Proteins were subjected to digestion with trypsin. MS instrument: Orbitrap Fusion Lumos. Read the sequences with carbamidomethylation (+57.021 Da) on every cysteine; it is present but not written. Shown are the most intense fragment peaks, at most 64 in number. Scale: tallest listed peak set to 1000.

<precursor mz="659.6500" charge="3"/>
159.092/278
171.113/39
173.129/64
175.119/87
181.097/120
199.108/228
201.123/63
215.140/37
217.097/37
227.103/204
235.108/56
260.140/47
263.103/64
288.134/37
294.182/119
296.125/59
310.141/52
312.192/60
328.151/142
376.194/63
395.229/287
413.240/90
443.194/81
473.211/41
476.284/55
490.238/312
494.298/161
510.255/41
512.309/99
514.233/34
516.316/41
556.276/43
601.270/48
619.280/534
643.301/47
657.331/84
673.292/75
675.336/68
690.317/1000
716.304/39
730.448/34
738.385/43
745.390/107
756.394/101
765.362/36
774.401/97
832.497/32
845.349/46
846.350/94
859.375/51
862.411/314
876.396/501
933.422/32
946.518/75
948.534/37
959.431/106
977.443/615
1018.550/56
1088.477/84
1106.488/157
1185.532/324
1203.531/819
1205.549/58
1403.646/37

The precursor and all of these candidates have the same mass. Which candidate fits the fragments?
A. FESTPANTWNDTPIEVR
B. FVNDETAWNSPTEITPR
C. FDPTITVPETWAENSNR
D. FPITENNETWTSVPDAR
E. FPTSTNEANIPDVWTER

(C)
b and y ions with a match: 2 for A, 1 for B, 14 for C, 3 for D and 1 for E.

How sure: near certain
Ions assigned: Imm-W (159.092), int PT-CO (171.113), int TV-CO (173.129), y1 (175.119), int PT-H2O (181.097), int PT (199.108), int TV (201.123), int TI (215.140), int PE (227.103), a2 (235.108), int TW-CO (260.140), b2 (263.103), int TW (288.134), int PTI-H2O (294.182), y5²⁺ (310.141), int PTI (312.192), int PET (328.151), y3 (376.194), int PTIT (413.240), b4-H2O (443.194), y4-NH3 (473.211), y4 (490.238), int PTITV (512.309), int PETW (514.233), b5-H2O (556.276), y5-H2O (601.270), y5 (619.280), b6-H2O (657.331), y6-NH3 (673.292), b6 (675.336), y6 (690.317), b7-H2O (756.394), b7 (774.401), y7-NH3 (859.375), y7 (876.396), y8-H2O (959.431), y8 (977.443), y9-H2O (1088.477), y9 (1106.488), y10-H2O (1185.532), y10 (1203.531), y12 (1403.646)